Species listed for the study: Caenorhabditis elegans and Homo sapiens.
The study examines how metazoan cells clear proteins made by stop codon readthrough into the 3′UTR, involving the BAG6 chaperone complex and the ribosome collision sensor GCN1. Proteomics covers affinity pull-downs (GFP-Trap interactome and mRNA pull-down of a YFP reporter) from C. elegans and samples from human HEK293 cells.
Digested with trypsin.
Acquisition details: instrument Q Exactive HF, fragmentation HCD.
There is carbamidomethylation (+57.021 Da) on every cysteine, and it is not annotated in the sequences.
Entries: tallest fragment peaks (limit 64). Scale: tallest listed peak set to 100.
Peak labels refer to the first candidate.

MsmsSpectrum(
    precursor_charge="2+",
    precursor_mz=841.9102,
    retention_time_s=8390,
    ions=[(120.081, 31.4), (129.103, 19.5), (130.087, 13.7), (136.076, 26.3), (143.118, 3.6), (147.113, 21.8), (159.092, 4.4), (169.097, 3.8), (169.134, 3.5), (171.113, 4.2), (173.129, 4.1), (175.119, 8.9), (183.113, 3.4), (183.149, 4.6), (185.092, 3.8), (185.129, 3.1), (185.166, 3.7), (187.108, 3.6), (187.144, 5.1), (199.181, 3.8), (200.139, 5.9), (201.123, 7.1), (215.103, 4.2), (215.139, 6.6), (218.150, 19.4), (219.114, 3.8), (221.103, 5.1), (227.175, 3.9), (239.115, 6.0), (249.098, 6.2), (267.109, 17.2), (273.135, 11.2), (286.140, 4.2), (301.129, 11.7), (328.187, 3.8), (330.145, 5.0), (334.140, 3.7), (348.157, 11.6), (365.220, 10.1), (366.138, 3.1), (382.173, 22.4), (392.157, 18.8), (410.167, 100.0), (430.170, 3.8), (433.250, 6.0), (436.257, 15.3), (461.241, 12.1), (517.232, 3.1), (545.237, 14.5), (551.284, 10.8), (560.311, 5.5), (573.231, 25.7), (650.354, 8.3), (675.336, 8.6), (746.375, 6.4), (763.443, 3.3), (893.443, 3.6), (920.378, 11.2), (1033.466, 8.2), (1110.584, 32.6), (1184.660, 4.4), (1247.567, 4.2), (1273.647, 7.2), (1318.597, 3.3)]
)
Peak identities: y1 at 147.113; y2 at 218.150; y3 at 365.220; y4 at 436.257; y5 at 551.284; y6 at 650.354; y7 at 763.443; y10 at 1110.584; y11 at 1273.647; b3 at 410.167; b4 at 573.231; b7 at 920.378; b8 at 1033.466; b8++ at 517.232; b10 at 1247.567; b11 at 1318.597; y1-H2O at 129.103; y1-NH3 at 130.087; y2-H2O at 200.139; y2-NH3 at 201.123; b3-H2O at 392.157; a3 at 382.173; a4 at 545.237; PS internal at 185.092; VD-CO internal at 187.108; VD internal at 215.103; AF internal at 219.114; EH-CO internal at 239.115; EH-H2O internal at 249.098; EH internal at 267.109; HY-CO internal at 273.135; VDA internal at 286.140; HY internal at 301.129; IVD internal at 328.187; YPS-H2O internal at 330.145; DAF internal at 334.140; YPS internal at 348.157; EHY internal at 430.170; PSYI internal at 461.241; PSYIV internal at 560.311; PSYIVD internal at 675.336; imm F at 120.081; imm Y at 136.076
Match: [Acetyl]-TEHYPSYIVDAFAK
Certainty: 0.99
Mods: acetylation on the N-terminus
Formula: C79H111N17O24
Theoretical neutral mass: 1681.7988 Da
Error: +4.2 ppm
Matched intensity: 86%
Bond coverage: 9 of 13
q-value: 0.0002
Protein match: Phenazine biosynthesis-like domain-containing protein (CELE_T04A11.1, G5EG50)
Species: Caenorhabditis elegans
Observed mass: 1681.806 Da
Order not shown by the fragments: T1-H3, P5-Y7